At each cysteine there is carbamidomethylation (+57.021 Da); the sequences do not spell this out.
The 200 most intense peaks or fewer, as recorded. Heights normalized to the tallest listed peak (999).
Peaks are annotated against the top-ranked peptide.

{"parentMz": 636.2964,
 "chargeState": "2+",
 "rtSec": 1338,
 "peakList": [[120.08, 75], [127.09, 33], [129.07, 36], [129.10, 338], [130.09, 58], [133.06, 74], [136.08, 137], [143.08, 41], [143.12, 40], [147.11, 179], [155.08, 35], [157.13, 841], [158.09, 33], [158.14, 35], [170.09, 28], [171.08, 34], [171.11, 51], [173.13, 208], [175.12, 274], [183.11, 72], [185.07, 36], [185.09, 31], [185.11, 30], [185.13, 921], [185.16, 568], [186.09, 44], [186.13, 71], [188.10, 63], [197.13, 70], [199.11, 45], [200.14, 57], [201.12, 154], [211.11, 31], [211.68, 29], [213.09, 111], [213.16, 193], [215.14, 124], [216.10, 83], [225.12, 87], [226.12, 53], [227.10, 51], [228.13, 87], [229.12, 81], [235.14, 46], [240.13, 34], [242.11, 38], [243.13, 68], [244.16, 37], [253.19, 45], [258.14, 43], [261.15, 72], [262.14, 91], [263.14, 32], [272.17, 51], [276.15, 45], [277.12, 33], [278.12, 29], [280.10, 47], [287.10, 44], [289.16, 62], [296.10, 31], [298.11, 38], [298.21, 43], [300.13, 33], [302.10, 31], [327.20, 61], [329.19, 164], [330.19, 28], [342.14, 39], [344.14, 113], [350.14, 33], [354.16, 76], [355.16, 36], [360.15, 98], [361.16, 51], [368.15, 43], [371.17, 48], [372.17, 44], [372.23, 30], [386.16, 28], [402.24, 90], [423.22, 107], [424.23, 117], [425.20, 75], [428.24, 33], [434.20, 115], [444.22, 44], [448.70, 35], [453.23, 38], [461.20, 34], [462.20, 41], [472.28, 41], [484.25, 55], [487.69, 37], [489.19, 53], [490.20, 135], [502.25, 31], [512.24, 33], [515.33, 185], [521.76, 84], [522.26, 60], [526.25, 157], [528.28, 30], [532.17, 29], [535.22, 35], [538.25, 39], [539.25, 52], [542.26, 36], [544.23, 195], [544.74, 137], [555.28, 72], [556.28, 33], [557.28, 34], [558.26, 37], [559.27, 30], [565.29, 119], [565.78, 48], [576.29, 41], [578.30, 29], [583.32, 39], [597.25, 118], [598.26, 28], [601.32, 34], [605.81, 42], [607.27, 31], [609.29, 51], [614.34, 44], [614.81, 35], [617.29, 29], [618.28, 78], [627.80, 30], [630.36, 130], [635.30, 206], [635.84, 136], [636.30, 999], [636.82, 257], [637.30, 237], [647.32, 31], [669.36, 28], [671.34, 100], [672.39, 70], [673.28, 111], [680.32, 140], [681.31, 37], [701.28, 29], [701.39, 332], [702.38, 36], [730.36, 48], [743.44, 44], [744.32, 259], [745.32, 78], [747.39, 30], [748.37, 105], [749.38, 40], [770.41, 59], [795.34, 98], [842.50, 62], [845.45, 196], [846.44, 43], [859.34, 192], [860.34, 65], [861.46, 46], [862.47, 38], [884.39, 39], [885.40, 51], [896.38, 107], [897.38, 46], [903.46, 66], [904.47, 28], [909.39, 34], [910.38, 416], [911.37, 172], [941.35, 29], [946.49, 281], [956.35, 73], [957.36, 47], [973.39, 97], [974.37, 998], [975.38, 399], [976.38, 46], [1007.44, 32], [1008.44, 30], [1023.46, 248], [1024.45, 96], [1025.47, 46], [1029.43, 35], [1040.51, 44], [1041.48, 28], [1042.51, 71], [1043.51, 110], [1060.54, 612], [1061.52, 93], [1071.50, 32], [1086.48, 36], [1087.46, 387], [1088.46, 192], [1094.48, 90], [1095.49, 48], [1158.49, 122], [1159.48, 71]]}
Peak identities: y1 at 147.11, y2 at 262.14, y3 at 425.20, y4 at 526.25, y5 at 673.28, y6 at 744.32, y7 at 859.34, y8 at 974.37, y8(2+) at 487.69, y9 at 1087.46, y9(2+) at 544.23, y10 at 1158.49, b2 at 185.13, b3 at 298.21, y1-H2O at 129.10, y1-NH3 at 130.09, y5-CH4SO at 609.29, y6-CH4SO at 680.32, y8-CH4SO at 910.38, y8-H2O at 956.35, y9-CH4SO at 1023.46, y9-CH4SO(2+) at 512.24, y9-H2O(2+) at 535.22, a2 at 157.13, internal N(deam)DA at 302.10, internal LN(deam)D at 344.14, imm. Y at 136.08, a2 13C at 158.14, y9(2+) 13C at 544.74, y6 13C at 745.32, y7 13C at 860.34, y8-H2O 13C at 957.36, y8 13C at 975.38, y8 13C2 at 976.38, y9 13C at 1088.46
Proposed sequence: LALN(deam)DAM(ox)TYDK (0.99)
Chemical formula: C54H86N12O21S | Theoretical neutral mass: 1270.5751 Da | Mass error: +2.5 ppm | Intensity explained: 36% | Measured neutral mass: 1270.578 Da | Order not fixed by the main ion series: none

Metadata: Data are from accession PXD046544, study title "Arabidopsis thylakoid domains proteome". The biological source of the sample is Arabidopsis thaliana. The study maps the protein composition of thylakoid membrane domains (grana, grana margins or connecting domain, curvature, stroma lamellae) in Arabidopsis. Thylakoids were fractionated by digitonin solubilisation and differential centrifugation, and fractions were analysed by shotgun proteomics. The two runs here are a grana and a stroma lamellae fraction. The proteins had been digested by trypsin. MS instrument: Q Exactive | fragmentation: HCD.